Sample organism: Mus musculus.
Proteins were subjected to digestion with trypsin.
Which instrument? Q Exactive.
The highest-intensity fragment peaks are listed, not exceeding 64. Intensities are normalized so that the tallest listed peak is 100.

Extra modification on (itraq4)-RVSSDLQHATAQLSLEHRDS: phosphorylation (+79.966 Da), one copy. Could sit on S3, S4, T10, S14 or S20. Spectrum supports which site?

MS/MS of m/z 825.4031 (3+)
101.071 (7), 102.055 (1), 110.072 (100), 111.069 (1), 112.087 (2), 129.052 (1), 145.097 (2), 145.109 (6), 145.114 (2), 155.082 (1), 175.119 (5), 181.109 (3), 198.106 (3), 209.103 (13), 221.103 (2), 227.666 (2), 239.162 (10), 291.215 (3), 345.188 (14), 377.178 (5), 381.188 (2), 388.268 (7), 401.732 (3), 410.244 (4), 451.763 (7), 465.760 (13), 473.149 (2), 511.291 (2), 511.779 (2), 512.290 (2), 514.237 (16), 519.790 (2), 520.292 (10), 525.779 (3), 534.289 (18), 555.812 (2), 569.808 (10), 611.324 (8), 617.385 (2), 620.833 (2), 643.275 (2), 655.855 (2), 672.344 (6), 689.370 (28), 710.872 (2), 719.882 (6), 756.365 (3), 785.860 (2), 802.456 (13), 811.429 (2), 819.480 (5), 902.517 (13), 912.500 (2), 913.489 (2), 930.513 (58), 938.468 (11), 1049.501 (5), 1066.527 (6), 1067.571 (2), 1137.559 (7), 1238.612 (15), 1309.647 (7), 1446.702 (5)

Fits S14, not T10: b11++ at 655.855 and b12++ at 719.882. Looking at y3 at 377.178, y4 at 514.237 and y6 at 756.365, the match is with S14, not with S20. Localization to S14 is in line with b8++ at 534.289, b5 at 689.370 and b7 at 930.513; localization to S4 is not. With the modification at S14, the peptide reads (itraq4)-RVSSDLQHATAQLS(ph)LEHRDS.

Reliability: firm, 98%
Peak labels: 101.071 [Imm-Q]; 102.055 [Imm-E]; 110.072 [Imm-H]; 112.087 [Imm-R-NH3]; 145.109 [intact tag]; 181.109 [int(HA-CO)]; 209.103 [int(HA)]; 345.188 [b5++]; 377.178 [y3]; 381.188 [int(HATA)]; 401.732 [b6++]; 465.760 [b7++]; 514.237 [y4]; 525.779 [b8-NH3++]; 534.289 [b8++]; 569.808 [b9++]; 611.324 [b10-H2O++]; 643.275 [y5]; 655.855 [b11++]; 672.344 [b5-NH3]; 689.370 [b5]; 710.872 [b12-H2O++]; 719.882 [b12++]; 756.365 [y6]; 802.456 [b6]; 902.517 [a7]; 912.500 [b7-H2O]; 913.489 [b7-NH3]; 930.513 [b7]; 938.468 [y8-H3PO4]; 1066.527 [y9-H3PO4]; 1067.571 [b8]; 1137.559 [y10-H3PO4]; 1238.612 [y11-H3PO4]; 1309.647 [y12-H3PO4]; 1446.702 [y13-H3PO4]